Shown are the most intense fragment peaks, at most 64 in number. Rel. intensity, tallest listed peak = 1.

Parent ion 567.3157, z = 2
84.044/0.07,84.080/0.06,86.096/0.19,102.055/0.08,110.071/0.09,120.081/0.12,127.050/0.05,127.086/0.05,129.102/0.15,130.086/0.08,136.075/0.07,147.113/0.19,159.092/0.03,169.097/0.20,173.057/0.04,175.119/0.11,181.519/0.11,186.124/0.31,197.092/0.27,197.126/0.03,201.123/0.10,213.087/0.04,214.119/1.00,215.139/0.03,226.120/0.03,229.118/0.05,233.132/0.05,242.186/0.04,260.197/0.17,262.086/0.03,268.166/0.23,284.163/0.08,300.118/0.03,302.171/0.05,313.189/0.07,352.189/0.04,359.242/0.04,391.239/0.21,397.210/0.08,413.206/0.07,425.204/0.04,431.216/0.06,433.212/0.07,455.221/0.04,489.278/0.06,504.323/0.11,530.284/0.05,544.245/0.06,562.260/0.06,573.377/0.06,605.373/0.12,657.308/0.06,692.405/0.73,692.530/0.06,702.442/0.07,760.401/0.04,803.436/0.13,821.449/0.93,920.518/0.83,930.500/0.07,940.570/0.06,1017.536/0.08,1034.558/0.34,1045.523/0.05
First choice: VNVESTLMLK (confidence 0.99)
PTMs: none
Formula: C49H88N12O16S
Calculated mass: 1132.6162 Da
Mass error: +0.6 ppm
Explained intensity: 75%
Bond coverage: 9 of 9
Protein match: Uncharacterized protein (TGME49_255160, S8F0C2)
Residues: 344-353
Species: Toxoplasma gondii
Ion assignments: 147.113 y1 | 260.197 y2 | 391.239 y3 | 504.323 y4 | 605.373 y5 | 692.405 y6 | 821.449 y7 | 920.518 y8 | 1034.558 y9 | 214.119 b2 | 313.189 b3 | 129.102 y1-18 | 130.086 y1-17 | 242.186 y2-18 | 803.436 y7-18 | 1017.536 y9-17 | 197.092 b2-17 | 425.204 b4-17 | 186.124 a2 | 201.123 internal VE-28 | 215.139 internal TL | 229.118 internal VE | 284.163 internal STL-18 | 302.171 internal STL | 431.216 internal ESTL | 433.212 internal STLM | 84.044 imm(E-18) | 84.080 imm(K-17) | 86.096 imm(L/I) | 102.055 imm(E)

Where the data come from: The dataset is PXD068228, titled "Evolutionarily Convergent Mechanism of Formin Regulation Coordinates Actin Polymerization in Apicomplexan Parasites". Species sampled: Toxoplasma gondii ME49. Recorded for this sample: strain: ME49; extract: in-gel tryptic digest. Proteolytic enzyme: trypsin. Measured on Orbitrap Eclipse.